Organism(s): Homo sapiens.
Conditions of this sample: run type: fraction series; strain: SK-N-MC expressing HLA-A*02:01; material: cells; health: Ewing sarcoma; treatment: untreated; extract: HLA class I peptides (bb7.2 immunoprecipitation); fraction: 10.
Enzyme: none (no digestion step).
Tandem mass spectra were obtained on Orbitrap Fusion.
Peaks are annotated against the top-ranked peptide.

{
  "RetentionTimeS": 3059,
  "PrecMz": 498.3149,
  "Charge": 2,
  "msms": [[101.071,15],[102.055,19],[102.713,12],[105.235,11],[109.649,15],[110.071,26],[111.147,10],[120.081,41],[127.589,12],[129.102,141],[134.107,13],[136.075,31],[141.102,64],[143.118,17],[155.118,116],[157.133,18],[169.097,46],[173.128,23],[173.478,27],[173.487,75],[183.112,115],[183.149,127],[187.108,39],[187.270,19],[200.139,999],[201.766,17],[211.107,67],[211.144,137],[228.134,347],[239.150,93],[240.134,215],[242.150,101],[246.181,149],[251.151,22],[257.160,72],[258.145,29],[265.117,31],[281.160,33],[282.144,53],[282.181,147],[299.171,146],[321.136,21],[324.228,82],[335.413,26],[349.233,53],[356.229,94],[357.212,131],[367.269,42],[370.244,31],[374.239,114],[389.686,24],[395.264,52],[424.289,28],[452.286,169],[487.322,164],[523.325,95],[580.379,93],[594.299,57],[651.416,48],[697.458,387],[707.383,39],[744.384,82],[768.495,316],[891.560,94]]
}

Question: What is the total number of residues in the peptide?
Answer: Number of residues: 9.

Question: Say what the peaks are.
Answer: 246.181 y2 +KV, 374.239 y3 +Q, 487.322 y4 +I, 697.458 y6 +PI, 349.233 y6^2, 768.495 y7 +A, 228.134 b2 +NI, 299.171 b3 +A, 356.229 y3-H2O, 357.212 y3-NH3, 211.107 b2-NH3, 281.160 b3-H2O, 282.144 b3-NH3, 200.139 a2, 141.102 int AP-CO, 169.097 int AP, 183.149 int PI-CO, 211.144 int PI, 242.150 int IQ, 257.160 int QK, 282.181 int IAP, 324.228 int PII, 370.244 int IQK, 395.264 int IAPI, 452.286 int PIIQ, 580.379 int PIIQK, 101.071 Q immonium

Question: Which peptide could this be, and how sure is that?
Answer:
1. NIAPIIQKV, 0.99

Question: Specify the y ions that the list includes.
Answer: y2, y3, y4, y6 and y7.